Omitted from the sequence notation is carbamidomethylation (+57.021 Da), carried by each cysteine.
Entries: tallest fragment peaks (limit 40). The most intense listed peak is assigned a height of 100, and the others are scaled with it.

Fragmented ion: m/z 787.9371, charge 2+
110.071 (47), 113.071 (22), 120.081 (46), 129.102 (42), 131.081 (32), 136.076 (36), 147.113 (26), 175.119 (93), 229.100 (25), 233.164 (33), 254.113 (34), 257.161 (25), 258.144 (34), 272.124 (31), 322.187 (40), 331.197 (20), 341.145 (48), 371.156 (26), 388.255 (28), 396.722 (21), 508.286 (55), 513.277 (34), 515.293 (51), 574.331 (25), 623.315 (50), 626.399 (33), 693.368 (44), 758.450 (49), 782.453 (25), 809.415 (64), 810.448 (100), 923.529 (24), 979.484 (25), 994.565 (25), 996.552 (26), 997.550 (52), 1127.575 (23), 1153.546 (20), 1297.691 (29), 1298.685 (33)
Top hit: IFGIDRDAITQAVR
Confidence in the match: 90%
Precursor error: +1.3 ppm
Intensity explained: 27%
Bonds covered: 4 of 13
Measured neutral mass: 1573.860 Da
Residues whose order the peaks leave open: I1-D5, R6-D7, A8-I9, T10-V13
What each peak is:
- 175.12: y_1
- 574.33: y_5
- 758.45: y_7
- 515.29: y_9(2+)
- 257.16: y_2-NH3
- 1127.58: y_10-NH3
- 1297.69: y_12-NH3
- 233.16: a_2
- 120.08: immonium F
- 1298.69: y_12-NH3 isotope

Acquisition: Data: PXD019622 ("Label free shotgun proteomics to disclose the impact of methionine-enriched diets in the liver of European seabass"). In terms of species, the sample is from Dicentrarchus labrax. Sample details: material: liver; time: 85 days of feeding. Proteins were subjected to digestion with trypsin. What were the spectra measured on? Q Exactive.